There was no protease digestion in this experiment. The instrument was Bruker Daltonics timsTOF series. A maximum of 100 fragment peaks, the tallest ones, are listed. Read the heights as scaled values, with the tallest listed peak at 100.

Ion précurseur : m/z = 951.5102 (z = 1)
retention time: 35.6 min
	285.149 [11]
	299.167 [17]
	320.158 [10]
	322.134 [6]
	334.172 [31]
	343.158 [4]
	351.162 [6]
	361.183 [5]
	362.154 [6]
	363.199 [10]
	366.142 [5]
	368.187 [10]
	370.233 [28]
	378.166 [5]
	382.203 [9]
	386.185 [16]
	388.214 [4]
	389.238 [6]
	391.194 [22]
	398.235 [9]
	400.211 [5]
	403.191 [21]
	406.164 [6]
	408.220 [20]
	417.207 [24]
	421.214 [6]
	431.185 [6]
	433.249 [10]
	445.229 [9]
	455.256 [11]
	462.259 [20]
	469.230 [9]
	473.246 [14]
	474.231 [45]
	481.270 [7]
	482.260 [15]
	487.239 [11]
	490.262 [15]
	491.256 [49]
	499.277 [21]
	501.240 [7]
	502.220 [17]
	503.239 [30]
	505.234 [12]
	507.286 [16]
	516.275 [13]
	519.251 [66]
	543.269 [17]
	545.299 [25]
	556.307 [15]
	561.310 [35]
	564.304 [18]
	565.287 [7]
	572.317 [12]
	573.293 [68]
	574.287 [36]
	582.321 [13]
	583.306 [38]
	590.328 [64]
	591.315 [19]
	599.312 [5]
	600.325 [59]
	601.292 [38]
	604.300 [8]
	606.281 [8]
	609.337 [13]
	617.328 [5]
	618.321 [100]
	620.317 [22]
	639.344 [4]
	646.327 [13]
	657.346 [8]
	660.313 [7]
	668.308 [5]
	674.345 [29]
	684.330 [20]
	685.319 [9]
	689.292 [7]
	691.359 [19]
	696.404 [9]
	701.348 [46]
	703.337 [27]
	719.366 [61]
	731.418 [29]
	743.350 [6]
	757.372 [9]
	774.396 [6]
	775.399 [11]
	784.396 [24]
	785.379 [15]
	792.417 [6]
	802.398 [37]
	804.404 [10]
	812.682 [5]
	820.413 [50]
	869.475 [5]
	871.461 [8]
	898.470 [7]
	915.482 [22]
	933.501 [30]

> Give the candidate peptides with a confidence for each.
GYLGQVTTI [0.99]

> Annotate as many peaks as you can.
y5 561.310 | y7 731.418 | b3 334.172 | b4 391.194 | b5 519.251 | b6 618.321 | b7 719.366 | b8 820.413 | b5-H2O 501.240 | b5-NH3 502.220 | b6-NH3 601.292 | b7-H2O 701.348 | b8-H2O 802.398 | a4 363.199 | a5 491.256 | a6 590.328 | a8 792.417 | p-H2O 933.501 | GQV internal 285.149 | LGQ internal 299.167 | LGQV internal 398.235

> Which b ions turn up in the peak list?
b3, b4, b5, b6, b7 and b8.

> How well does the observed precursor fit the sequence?
Since the calculated m/z is 951.5146, the error works out to -4.6 ppm.

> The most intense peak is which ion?
You are looking at b6 at m/z 618.321, which corresponds to the first 6 residues (GYLGQV), charge 1+.